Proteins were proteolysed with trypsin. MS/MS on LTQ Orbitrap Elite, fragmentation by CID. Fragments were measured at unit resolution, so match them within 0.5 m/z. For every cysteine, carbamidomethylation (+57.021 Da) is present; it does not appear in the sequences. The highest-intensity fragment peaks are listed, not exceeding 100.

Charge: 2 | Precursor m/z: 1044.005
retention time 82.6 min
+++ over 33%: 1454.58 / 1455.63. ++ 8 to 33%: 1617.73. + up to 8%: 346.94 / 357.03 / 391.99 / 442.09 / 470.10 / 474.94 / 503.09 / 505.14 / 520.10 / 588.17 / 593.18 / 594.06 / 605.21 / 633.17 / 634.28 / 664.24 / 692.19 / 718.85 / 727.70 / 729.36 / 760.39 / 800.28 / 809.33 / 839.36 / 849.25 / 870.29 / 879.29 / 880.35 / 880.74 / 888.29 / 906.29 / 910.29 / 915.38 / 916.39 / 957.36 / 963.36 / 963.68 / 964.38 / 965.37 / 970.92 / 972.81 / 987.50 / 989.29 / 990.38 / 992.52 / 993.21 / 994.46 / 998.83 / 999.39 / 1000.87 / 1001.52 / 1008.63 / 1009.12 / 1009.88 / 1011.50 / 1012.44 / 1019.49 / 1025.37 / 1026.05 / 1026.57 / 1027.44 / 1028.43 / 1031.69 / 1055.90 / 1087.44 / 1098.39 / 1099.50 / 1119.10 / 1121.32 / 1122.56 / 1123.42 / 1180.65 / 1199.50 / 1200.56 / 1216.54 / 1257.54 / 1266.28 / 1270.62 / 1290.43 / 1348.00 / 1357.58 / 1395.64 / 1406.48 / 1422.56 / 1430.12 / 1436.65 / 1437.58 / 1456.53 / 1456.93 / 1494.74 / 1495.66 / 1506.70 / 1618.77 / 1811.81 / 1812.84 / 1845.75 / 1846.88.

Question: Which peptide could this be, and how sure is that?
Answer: LQDLYPSATSTAFVADMEK (99%)

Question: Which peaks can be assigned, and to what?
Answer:
mz,ion
357.03,b3
505.14,y4-NH3
605.21,a5
633.17,b5
634.28,b5 13C
692.19,y6
727.70,y14++
1011.50,y9
1012.44,y9 13C
1098.39,y10
1099.50,y10 13C
1199.50,y11
1200.56,y11 13C
1270.62,y12
1436.65,y14-H2O
1454.58,y14
1455.63,y14 13C
1617.73,y15
1618.77,y15 13C

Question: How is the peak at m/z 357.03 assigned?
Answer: For m/z 357.03, the assignment is b3: the first 3 residues (LQD), charge 1+.

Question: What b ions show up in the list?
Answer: b3 and b5.